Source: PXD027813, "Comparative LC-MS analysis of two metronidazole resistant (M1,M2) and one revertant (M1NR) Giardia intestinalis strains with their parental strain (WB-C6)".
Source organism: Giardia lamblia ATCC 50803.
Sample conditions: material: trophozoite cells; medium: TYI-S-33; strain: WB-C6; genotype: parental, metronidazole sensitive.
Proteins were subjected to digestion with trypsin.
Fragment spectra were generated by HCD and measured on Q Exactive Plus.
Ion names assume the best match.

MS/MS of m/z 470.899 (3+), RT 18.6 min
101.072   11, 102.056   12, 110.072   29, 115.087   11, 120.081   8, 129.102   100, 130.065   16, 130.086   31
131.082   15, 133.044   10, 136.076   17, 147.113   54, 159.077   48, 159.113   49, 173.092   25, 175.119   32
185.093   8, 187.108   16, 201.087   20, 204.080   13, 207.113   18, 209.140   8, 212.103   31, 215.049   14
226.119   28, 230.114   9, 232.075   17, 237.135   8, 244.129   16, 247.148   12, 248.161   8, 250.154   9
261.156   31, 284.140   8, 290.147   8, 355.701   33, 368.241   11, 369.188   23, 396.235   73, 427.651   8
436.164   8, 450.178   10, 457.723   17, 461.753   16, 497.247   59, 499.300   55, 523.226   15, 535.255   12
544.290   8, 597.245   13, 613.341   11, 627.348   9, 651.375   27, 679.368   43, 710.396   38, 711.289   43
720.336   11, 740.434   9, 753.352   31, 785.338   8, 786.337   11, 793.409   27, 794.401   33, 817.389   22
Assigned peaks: 147.113 y_1 | 535.255 y_5 | 720.336 y_7 | 817.389 y_8 | 457.723 y_9^2 | 369.188 b_3 | 497.247 b_4 | 129.102 y_1-H2O | 130.086 y_1-NH3 | 237.135 b_2-NH3 | 101.072 immonium Q | 102.056 immonium E
Top hit: RPDQPPGQGAMEK
Estimated probability: 99%
Theoretical neutral mass: 1409.6721 Da; Bonds covered: 6 of 12; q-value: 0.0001; Protein match: GTPase activating protein for Arf (GL50803_0017561, A8BU11); Stretches of unproven order: R1-D3, G7-Q8, G9-E12